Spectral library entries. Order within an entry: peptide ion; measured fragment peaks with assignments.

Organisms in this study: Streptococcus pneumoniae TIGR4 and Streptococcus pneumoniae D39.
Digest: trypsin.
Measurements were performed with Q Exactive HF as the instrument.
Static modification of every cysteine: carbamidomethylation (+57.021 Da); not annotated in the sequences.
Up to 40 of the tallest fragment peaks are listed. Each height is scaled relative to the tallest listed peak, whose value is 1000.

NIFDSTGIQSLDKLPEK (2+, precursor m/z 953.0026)
[147.113 120] [y1]
[155.117 149]
[183.113 130]
[199.109 72] [internal-PE-CO]
[200.139 1000] [a2]
[227.102 179] [internal-PE]
[228.135 301] [b2]
[258.152 61]
[263.103 68] [internal-FD]
[276.153 85] [y2]
[280.082 43]
[373.209 656] [y3]
[375.200 91] [b3]
[474.218 51]
[486.293 124] [y4]
[557.320 66]
[614.371 87]
[667.383 56]
[668.368 88]
[685.381 64]
[729.404 54] [y6]
[855.498 119]
[856.485 68]
[929.515 132] [y8]
[1025.589 51]
[1040.581 100] [y9-NH3]
[1043.578 94]
[1057.574 98] [y9]
[1158.625 79]
[1170.686 72] [y10]
[1227.700 98] [y11]
[1228.665 70]
[1305.666 119]
[1328.707 79]
[1415.706 59]
[1416.815 76]
[1530.838 83]
[1677.920 67]
[1678.848 73]
Match probability: 99%